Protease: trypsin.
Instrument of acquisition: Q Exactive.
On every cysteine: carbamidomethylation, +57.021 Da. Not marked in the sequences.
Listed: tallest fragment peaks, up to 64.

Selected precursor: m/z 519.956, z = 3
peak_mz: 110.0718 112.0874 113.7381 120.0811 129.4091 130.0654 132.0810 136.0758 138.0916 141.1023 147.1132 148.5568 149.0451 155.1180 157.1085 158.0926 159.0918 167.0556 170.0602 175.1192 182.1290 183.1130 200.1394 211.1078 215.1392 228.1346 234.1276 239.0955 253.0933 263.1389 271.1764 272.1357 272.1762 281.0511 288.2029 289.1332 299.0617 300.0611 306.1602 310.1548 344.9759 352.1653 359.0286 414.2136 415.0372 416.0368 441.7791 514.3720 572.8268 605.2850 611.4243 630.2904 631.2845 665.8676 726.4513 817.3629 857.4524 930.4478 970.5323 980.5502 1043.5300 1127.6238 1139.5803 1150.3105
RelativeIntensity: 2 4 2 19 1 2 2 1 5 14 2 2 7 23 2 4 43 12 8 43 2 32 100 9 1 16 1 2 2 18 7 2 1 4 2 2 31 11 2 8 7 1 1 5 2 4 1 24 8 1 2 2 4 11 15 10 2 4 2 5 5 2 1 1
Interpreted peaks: 175.1192 = y1 +R, 288.2029 = y2 +I, 514.3720 = y4 +LL, 726.4513 = y6 +PD, 441.7791 = y7++ +R, 572.8268 = y9++ +FD, 665.8676 = y10++ +W, 228.1346 = b2 +NL, 414.2136 = b3 +W, 157.1085 = y1-H2O, 158.0926 = y1-NH3, 271.1764 = y2-NH3, 980.5502 = y8-NH3, 1127.6238 = y9-NH3, 211.1078 = b2-NH3, 200.1394 = a2, 272.1357 = internal DR, 605.2850 = internal WFDR, 112.0874 = imm(R-NH3), 120.0811 = imm(F), 159.0918 = imm(W)
Top hit: NLWFDRPDLLIR, 0.99
Mods: none
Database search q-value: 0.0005
Precursor neutral mass: 1556.846 Da
Stretches of unproven order: N1-L2, F4-D5, P7-D8